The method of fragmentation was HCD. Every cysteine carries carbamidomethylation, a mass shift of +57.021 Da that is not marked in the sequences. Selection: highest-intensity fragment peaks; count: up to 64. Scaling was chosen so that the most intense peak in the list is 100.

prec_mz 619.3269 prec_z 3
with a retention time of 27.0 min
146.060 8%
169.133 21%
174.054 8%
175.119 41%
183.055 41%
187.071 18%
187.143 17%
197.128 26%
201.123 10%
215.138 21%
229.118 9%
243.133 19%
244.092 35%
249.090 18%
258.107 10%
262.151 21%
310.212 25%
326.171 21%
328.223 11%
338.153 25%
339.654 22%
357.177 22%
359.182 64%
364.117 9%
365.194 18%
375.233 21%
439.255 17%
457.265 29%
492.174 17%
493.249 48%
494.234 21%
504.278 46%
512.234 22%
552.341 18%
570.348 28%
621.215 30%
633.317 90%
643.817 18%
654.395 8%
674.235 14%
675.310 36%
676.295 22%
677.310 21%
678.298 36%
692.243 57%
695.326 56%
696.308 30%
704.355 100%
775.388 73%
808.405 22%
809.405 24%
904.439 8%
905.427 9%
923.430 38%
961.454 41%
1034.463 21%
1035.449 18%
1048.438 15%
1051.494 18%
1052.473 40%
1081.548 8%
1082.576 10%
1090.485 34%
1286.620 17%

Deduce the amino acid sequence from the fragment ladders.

Given a precursor m/z of 619.3269 and a charge of 3+, the neutral mass equals 1854.959 Da.

y series (read from the C-terminus; start 19.018, water plus a proton):
y1 175.119: +156.101 = R
y2 262.151: +87.032 = S
y3 375.233: +113.082 = L/I
y4 504.278: +129.045 = E
y5 633.317: +129.039 = E
y6 704.355: +71.038 = A
y7 775.388: +71.033 = A
y8 904.439: +129.051 = E
y9 961.454: +57.015 = G
y10 1090.485: +129.031 = E
y12 1286.620: +196.135 = perhaps P + V (order unknown)
Subtracting the last y ion from MH+: 569.35 = a gap, not read here

Beginning at a proton (1.007), read the b ions from the N-terminus:
b2 215.138: +214.131 = perhaps L/I + T (order unknown)
b3 328.223: +113.085 = L/I
b5 570.348: +242.125 = perhaps E + L/I, or K + N (order unknown)

Partial sequence: [gap 214.131]L[gap 242.125][gap 196.135]EGEAAEELSR. L is written for L/I.

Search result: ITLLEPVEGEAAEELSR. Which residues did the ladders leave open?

- IT: calculated 214.132, observed 214.131
- LE: calculated 242.127, observed 242.125
- PV: calculated 196.121, observed 196.135
The whole peptide comes to 1854.957 Da, against 1854.959 measured.

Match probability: 98%
What each peak is: 704.355 = y6; 633.317 = y5; 775.388 = y7; 504.278 = y4; 175.119 = y1; 961.454 = y9; 1090.485 = y10; 457.265 = int(TLLE); 570.348 = b5; 197.128 = b2-H2O; 310.212 = b3-H2O; 512.234 = int(PVEGE); 215.138 = b2; 326.171 = int(EPV); 262.151 = y2; 375.233 = y3; 552.341 = b5-H2O; 643.817 = y12^2; 187.143 = a2; 439.255 = int(LEPV); 1286.620 = y12; 328.223 = b3; 258.107 = int(GEA); 904.439 = y8